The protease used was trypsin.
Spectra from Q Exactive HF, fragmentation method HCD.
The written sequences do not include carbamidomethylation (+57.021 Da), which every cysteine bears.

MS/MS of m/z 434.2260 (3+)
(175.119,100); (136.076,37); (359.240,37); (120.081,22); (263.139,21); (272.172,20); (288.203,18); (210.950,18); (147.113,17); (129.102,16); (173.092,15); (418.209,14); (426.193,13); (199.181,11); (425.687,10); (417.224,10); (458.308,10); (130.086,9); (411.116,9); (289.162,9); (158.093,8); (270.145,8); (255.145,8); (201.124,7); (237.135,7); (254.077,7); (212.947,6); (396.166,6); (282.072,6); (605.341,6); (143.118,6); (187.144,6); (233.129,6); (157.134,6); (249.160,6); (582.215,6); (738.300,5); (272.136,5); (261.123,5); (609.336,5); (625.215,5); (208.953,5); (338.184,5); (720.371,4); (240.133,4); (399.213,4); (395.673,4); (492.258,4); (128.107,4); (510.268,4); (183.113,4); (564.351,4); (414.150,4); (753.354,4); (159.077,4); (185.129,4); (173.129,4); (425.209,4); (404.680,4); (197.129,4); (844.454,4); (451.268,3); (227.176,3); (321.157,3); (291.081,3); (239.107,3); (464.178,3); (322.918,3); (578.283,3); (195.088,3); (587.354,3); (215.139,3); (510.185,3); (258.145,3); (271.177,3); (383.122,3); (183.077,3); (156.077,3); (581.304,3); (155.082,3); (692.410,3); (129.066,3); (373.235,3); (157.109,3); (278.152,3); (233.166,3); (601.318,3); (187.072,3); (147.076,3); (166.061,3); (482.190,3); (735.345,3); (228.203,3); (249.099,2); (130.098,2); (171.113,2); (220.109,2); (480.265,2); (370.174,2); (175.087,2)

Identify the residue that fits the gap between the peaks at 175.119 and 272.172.
Observed 97.053, residue mass 97.053, matched to proline (P).

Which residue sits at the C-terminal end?
Arginine (R).

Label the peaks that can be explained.
175.119 is y1 +R, 272.172 is y2 +P, 605.341 is y5 +GLY, 720.371 is y6 +D, 237.135 is b2 +VH, 338.184 is b3 +T, 510.268 is b5 +TA, 581.304 is b6 +A, 753.354 is b8 +DG, 157.109 is y1-18, 158.093 is y1-17, 255.145 is y2-17, 417.224 is y3-18, 418.209 is y3-17, 492.258 is b5-18, 735.345 is b8-18, 136.076 is immonium Y

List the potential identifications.
VHTTAADGLYPR, 0.99

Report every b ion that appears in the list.
b2, b3, b5, b6 and b8.

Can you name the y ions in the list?
y1, y2, y5 and y6.

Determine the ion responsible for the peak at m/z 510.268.
The ion observed at m/z 510.268 is b5. It represents the first 5 residues (VHTTA), charge 1+.

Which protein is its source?
Transcription factor Sp9 (SP9, P0CG40), residues 137 to 148.